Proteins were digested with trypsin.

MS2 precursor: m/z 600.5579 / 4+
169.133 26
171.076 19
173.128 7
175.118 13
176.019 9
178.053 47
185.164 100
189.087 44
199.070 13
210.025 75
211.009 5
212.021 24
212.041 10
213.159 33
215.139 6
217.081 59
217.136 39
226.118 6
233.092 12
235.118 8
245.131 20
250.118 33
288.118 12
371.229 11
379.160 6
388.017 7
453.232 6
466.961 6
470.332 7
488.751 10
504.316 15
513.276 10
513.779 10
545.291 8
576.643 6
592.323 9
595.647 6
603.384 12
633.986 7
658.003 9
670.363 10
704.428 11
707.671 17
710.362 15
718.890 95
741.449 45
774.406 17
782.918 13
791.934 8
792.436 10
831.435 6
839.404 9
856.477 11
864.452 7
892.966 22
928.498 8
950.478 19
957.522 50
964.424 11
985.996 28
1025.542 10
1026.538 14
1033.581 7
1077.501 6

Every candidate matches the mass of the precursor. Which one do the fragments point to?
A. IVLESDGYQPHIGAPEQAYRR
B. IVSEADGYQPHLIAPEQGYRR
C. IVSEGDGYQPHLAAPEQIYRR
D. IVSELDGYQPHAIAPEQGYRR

B fits best.

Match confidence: very high, 99%
Matched peaks: y1 = 175.118 | a2 = 185.164 | b2 = 213.159 | int SEA = 288.118 | y7 2+ = 453.232 | y8 2+ = 488.751 | y9 2+ = 545.291 | y14 3+ = 576.643 | y15 3+ = 595.647 | y16 3+ = 633.986 | y11 2+ = 670.363 | y12 2+ = 718.890 | y13-NH3 2+ = 774.406 | y13 2+ = 782.918 | y14 2+ = 864.452 | y15 2+ = 892.966 | y16 2+ = 950.478 | y17 2+ = 985.996